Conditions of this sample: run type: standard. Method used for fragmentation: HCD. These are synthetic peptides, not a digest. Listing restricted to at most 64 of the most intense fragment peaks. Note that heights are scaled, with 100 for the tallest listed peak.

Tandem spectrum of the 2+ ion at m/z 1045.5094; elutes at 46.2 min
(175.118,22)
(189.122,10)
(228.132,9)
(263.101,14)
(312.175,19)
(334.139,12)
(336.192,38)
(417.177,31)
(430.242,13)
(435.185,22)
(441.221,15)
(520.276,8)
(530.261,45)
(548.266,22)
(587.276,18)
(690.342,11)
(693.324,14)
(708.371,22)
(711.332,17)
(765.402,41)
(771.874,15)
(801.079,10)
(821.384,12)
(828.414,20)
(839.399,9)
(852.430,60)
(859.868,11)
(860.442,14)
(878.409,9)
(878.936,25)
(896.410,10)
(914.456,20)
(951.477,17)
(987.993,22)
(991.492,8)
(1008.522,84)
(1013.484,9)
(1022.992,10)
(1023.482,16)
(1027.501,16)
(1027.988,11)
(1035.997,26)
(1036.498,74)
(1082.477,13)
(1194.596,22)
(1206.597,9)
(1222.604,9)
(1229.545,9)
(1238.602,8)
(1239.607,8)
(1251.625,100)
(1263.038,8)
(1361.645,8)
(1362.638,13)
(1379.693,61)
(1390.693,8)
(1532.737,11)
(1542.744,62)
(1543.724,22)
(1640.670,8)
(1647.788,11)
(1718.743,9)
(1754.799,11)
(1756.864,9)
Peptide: DFATLYQGWGVSGPGLEHR
Confidence: near certain
Other possibilities: -
Chemical formula: C95H136N26O28
Theoretical neutral mass: 2089.0017 Da
Intensity explained: 74%
Cleavages seen: 15 of 18
Measured neutral mass: 2089.004 Da
Stretches of unproven order: G10-V11, P14-L16
Fragment assignments: {"175.118": "y1", "263.101": "b2", "312.175": "y2", "334.139": "b3", "417.177": "b4-18", "435.185": "b4", "441.221": "y3", "520.276": "a5", "530.261": "b5-18", "548.266": "b5", "690.342": "y13^2", "693.324": "b6-18", "708.371": "y6", "711.332": "b6", "765.402": "y7", "771.874": "y14^2", "821.384": "b7-18", "828.414": "y15^2", "839.399": "b7", "852.430": "y8", "878.409": "b8-18", "878.936": "y16^2", "896.410": "b8", "914.456": "y17^2", "987.993": "y18^2", "991.492": "y10-17", "1008.522": "y10", "1036.498": "prec-18^2", "1082.477": "b9", "1194.596": "y11", "1238.602": "b11", "1239.607": "b11+i", "1251.625": "y12", "1361.645": "y13-18", "1362.638": "y13-17", "1379.693": "y13", "1542.744": "y14", "1756.864": "y16"}